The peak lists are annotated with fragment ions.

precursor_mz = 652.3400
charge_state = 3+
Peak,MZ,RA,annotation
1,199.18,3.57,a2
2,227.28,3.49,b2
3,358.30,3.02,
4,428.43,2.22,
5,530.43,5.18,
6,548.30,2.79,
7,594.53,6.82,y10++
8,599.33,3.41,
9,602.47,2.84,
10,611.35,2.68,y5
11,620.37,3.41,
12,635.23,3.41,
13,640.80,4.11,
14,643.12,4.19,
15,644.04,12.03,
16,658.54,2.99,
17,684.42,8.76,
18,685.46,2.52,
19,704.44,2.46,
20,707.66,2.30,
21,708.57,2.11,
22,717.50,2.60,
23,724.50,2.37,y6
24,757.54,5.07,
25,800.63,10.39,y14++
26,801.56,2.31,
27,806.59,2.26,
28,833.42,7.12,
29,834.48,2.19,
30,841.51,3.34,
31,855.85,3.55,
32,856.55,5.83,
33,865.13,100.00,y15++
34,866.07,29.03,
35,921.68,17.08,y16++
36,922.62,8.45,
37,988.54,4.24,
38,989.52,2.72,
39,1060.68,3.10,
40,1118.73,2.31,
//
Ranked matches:
1. ILEDALLGDKYISM[Oxidation]TEK [90%]
Monoisotopic mass: 1953.9969 Da
Precursor mass error: +0.7 ppm
Backbone bonds with an ion: 6 of 16

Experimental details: The study covers Bathymodiolus thermophilus and Bathymodiolus azoricus. Experimental condition: material: gill tissue. Digest: trypsin. MS2 resolution: low (0.5 m/z tolerance).